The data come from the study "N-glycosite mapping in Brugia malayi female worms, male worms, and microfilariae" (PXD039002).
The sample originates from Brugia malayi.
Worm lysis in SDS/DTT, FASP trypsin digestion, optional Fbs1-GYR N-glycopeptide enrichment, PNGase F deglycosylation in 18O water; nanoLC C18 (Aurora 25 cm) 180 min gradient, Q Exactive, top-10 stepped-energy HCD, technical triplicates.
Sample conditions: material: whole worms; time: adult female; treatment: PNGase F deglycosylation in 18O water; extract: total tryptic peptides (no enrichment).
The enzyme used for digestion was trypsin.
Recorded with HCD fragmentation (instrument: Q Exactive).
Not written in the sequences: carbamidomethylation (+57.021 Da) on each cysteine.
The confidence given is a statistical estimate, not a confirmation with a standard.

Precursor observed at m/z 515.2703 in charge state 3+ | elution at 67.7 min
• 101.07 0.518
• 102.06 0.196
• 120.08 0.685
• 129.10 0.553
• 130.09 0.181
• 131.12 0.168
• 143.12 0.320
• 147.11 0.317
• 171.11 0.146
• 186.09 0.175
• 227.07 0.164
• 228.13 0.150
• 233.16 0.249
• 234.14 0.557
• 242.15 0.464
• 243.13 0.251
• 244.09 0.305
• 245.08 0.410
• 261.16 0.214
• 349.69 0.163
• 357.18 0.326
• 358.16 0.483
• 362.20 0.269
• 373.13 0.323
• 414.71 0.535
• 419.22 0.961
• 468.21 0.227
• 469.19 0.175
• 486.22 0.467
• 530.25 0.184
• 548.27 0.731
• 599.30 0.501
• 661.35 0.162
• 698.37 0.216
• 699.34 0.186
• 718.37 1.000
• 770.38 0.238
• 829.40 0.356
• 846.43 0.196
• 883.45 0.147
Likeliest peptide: IQDELVQGLEGGASK
Certainty: confident, 99%
Calculated monoisotopic mass: 1542.7890 Da
Intensity explained: 86%
Backbone bonds with an ion: 12 of 14
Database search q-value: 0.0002
Neutral mass: 1542.789 Da
Order taken from the database: I1-Q2, G12-A13
Interpreted peaks: 101.07 [immonium Q]; 102.06 [immonium E]; 129.10 [y1-H2O]; 130.09 [y1-NH3]; 143.12 [internal-GL-CO]; 147.11 [y1]; 171.11 [internal-GL]; 186.09 [internal-QG]; 227.07 [internal-DE-H2O]; 228.13 [internal-VQ]; 234.14 [y2]; 242.15 [b2]; 243.13 [internal-EL]; 244.09 [internal-QD]; 245.08 [internal-DE]; 357.18 [b3]; 358.16 [internal-DEL]; 362.20 [y4]; 373.13 [internal-QDE]; 414.71 [y9-H2O 2+]; 419.22 [y5]; 468.21 [b4-H2O]; 469.19 [b4-NH3]; 486.22 [b4]; 530.25 [y6-H2O]; 548.27 [y6]; 599.30 [b5]; 661.35 [y7]; 698.37 [b6]; 718.37 [y8]; 829.40 [y9-NH3]; 846.43 [y9]; 883.45 [b8]